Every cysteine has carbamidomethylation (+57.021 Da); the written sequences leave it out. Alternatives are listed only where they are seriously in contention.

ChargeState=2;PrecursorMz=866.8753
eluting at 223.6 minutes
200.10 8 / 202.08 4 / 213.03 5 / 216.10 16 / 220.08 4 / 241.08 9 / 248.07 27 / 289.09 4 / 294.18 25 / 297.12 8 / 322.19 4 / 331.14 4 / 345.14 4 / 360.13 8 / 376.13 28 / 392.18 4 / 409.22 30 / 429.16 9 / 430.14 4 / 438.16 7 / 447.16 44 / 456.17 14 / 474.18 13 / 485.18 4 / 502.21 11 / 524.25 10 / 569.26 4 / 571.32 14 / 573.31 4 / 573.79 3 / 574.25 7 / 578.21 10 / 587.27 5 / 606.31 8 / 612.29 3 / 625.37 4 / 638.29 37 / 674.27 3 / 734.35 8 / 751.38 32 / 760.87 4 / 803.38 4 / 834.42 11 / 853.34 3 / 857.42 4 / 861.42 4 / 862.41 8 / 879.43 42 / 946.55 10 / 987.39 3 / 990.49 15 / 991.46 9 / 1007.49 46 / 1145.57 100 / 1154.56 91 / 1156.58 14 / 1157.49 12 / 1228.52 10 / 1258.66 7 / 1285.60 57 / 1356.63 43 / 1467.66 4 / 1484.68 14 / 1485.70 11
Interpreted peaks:
200.10: internal QA
220.08: a2
248.07: b2
289.09: internal CQ
322.19: y2
331.14: internal QAM
376.13: b3
409.22: y3
429.16: b4-H2O
430.14: b4-NH3
447.16: b4
524.25: y4
578.21: b5
638.29: y5
734.35: y6-NH3
751.38: y6
853.34: b7
861.42: y7-H2O
862.41: y7-NH3
879.43: y7
1007.49: y8
1154.56: y9
1285.60: y10
1356.63: y11
1467.66: y12-NH3
Candidate: SCQAMFQQINDSFR isolated at M+1 (confidence 90%)
Calculated mass: 1730.7505 Da | Explained intensity: 57% | From protein: Enhancer of mRNA-decapping protein 4 (EDC4, Q6P2E9) | Residues: 1129-1142 | Measured neutral mass: 1731.736 Da (M+1 peak)

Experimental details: The sample was taken from Homo sapiens. Sample details: material: cell lysate tryptic digest; method: 1D RP UHPLC-MS/MS, 480 min gradient. Digestion protease: trypsin. Ion dissociation was performed by HCD.